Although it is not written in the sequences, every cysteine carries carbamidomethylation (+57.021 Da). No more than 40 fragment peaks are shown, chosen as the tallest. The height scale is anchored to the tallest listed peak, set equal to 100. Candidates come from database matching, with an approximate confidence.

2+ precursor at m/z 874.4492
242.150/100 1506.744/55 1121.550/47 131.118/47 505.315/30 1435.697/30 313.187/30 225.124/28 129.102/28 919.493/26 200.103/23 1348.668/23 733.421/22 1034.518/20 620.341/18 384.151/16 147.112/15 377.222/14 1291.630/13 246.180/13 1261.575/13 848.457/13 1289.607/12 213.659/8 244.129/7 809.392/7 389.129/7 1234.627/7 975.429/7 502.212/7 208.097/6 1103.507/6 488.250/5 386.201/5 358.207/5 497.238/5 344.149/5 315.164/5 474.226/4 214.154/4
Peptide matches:
1) IQASGGLSDADIDKMVK: 0.99
Precursor mass error: +0.9 ppm; Share of listed intensity explained: 79%; Backbone bonds with an ion: 14 of 16; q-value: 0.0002; Source protein: Chaperone protein DnaK (dnaK, A0A1I7NT71); Location: 497-513; Neutral mass: 1746.884 Da; Order taken from the database: I1-Q2
Annotation: y1-18 = 129.102; y1 = 147.112; internal QA = 200.103; a2 = 214.154; b2-17 = 225.124; b2 = 242.150; internal DK = 244.129; y2 = 246.180; b3 = 313.187; internal SGGL = 315.164; y3 = 377.222; internal SDAD = 389.129; internal IDKM = 488.250; b6-17 = 497.238; y4 = 505.315; y5 = 620.341; y6 = 733.421; y16-17^2+ = 809.392; y7 = 848.457; y8 = 919.493; y9 = 1034.518; y10 = 1121.550; y11 = 1234.627; y13 = 1348.668; y14 = 1435.697; y15 = 1506.744

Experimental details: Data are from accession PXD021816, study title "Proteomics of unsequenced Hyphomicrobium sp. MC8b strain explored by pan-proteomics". The sample analysed here came from Hyphomicrobium sp. MC8b. Recorded for this sample: strain: MC8b; material: cells; medium: mineral minimal medium; time: exponential phase; genome: PRJEB40967. Digestion: trypsin. Analysis was carried out on Q Exactive HF.